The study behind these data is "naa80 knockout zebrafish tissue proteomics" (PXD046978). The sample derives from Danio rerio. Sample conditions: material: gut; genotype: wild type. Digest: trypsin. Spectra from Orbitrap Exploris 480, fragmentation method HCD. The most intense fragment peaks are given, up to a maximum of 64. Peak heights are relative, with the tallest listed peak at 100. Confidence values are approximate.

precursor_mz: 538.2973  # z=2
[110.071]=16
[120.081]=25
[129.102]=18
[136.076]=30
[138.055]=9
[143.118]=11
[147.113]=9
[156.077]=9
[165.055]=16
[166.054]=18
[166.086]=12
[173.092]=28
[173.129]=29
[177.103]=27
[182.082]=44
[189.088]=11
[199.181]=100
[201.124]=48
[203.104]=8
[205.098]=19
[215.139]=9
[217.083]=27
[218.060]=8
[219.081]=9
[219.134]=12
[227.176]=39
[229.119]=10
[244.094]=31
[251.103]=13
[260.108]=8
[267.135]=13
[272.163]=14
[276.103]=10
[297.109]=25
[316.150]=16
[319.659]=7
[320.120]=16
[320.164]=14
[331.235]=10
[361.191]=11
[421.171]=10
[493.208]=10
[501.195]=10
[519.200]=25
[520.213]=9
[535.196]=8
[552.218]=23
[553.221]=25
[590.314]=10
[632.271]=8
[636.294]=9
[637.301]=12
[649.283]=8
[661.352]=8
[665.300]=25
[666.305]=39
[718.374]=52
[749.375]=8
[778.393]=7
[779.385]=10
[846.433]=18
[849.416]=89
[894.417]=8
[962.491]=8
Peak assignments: 147.113 y1 | 331.235 y3 | 590.314 y6 | 661.352 y7 | 718.374 y8 | 849.416 y9 | 962.491 y10 | 227.176 b2 | 129.102 y1-H2O | 201.124 y2-NH3 | 199.181 a2 | 260.108 int. MGA
Matches:
1. IIMGASGDLAK: confident
Chemical formula: C46H82N12O15S | Calculated monoisotopic mass: 1074.5743 Da | Error: +5.3 ppm | Intensity explained: 33% | Bond coverage: 7 of 10 | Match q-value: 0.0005 | From protein: Glucose-6-phosphate 1-dehydrogenase (g6pd, A0A8M2B959) | Organism: Danio rerio | Order not shown by the fragments: S6-D8, L9-A10